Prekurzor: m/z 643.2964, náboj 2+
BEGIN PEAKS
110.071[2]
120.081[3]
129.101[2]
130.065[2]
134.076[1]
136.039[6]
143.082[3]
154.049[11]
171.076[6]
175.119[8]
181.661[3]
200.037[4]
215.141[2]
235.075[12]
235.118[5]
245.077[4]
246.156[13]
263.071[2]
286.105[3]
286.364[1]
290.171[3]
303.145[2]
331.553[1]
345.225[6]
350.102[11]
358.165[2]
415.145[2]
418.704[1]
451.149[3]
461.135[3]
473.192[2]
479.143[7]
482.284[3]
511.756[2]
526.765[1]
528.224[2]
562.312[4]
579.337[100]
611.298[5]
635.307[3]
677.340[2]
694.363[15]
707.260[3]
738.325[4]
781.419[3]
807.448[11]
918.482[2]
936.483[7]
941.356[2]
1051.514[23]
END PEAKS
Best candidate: SM[+15.9949]DELDPHVAR (99%)
Modifications: oxidation on M2
Molecular formula: C52H84N16O20S
Monoisotopic mass: 1284.5769 Da
Cleavages seen: 9 of 10
Precursor neutral mass: 1284.578 Da
Residues the ladder does not order: S1-M2
Ions assigned: 175.119 y1, 246.156 y2, 345.225 y3, 482.284 y4, 579.337 y5, 290.171 y5 2+, 694.363 y6, 807.448 y7, 936.483 y8, 1051.514 y9, 235.075 b2, 350.102 b3, 479.143 b4, 707.260 b6, 941.356 b8, 562.312 y5-NH3, 677.340 y6-NH3, 918.482 y8-H2O, 171.076 b2-CH4SO, 286.105 b3-CH4SO, 415.145 b4-CH4SO, 461.135 b4-H2O, 451.149 a4, 611.298 precursor-CH4SO 2+, 235.118 int. PH, 245.077 int. DE, 263.071 int. M[+15.9949]D, 110.071 imm. H

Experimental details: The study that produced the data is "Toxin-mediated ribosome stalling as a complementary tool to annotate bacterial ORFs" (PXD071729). The sample was sourced from Mycobacterium tuberculosis H37Rv. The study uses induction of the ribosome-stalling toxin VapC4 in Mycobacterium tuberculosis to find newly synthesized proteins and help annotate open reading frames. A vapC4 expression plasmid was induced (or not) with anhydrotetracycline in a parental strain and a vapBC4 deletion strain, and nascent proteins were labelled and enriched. The protease here was trypsin. Instrument = Orbitrap Eclipse.